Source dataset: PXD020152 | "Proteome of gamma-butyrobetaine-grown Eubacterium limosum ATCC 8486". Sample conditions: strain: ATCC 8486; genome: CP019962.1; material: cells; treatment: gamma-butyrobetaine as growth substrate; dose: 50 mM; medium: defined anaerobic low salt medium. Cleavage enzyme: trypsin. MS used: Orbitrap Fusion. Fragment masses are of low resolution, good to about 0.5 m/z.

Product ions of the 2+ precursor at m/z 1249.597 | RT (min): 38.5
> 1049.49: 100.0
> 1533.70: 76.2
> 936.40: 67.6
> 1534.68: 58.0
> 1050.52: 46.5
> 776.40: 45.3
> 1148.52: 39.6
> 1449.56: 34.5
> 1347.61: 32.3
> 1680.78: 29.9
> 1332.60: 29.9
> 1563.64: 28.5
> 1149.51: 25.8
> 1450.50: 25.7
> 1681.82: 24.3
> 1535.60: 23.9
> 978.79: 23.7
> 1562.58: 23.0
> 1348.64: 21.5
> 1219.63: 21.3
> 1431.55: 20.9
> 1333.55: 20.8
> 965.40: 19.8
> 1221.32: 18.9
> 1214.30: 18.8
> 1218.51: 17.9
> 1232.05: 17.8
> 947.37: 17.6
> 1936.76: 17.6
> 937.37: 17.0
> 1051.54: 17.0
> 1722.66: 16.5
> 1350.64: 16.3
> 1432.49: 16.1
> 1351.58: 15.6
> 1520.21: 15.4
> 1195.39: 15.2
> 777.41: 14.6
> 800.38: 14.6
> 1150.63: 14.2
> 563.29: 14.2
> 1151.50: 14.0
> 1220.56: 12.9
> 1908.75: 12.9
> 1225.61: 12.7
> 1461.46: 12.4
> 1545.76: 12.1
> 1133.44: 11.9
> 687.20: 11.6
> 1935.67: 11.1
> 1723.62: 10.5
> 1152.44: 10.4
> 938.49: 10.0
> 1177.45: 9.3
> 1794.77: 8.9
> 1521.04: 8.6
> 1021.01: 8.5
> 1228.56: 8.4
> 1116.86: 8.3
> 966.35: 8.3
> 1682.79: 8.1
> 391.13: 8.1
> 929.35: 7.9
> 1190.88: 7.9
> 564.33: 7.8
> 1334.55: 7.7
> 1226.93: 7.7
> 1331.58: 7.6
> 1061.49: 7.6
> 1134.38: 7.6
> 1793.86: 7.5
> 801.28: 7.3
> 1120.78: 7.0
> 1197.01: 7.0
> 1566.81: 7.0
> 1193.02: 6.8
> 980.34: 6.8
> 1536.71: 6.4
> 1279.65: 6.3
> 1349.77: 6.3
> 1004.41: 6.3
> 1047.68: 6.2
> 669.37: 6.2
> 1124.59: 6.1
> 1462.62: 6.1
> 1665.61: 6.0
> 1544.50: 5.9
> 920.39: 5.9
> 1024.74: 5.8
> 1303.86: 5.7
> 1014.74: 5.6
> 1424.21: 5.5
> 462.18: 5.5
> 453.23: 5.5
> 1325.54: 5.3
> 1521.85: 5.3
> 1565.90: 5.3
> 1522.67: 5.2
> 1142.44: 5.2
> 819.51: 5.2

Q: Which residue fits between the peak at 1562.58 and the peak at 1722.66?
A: Between the peaks lies a gap of 160.08, matching cysteine (C) with carbamidomethylation, for which the residue mass is 160.03.

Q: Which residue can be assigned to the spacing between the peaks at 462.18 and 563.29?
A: The gap comes to 101.11. The residue that fits is threonine (T), residue mass 101.05.

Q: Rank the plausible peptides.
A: EETETDLFGEQAVLC[Carbamidomethyl]GGVTALMK - 0.99

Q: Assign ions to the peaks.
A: 391.13 = y3; 462.18 = y4; 563.29 = y5; 687.20 = b6-H2O; 776.40 = y8; 777.41 = y8 M+1; 800.38 = b7-H2O; 936.40 = y9; 947.37 = b8-H2O; 965.40 = b8; 966.35 = b8 M+1; 1004.41 = b9-H2O; 1049.49 = y10; 1050.52 = y10 M+1; 1133.44 = b10-H2O; 1148.52 = y11; 1149.51 = y11 M+1; 1219.63 = y12; 1220.56 = y12 M+1; 1279.65 = b11; 1347.61 = y13; 1348.64 = y13 M+1; 1350.64 = b12; 1351.58 = b12 M+1; 1431.55 = b13-H2O; 1432.49 = b13-H2O M+1; 1449.56 = b13; 1450.50 = b13 M+1; 1533.70 = y15; 1534.68 = y15 M+1; 1544.50 = b14-H2O; 1562.58 = b14; 1680.78 = y16; 1681.82 = y16 M+1; 1722.66 = b15; 1723.62 = b15 M+1; 1793.86 = y17; 1794.77 = y17 M+1; 1908.75 = y18; 1935.67 = b18

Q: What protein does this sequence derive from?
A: Ketol-acid reductoisomerase (NADP(+)) (ilvC, A0A0U3G7G1), residues 186 to 208.

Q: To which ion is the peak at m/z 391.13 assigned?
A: m/z 391.13 = y3; the last 3 residues (LMK), charge 1+.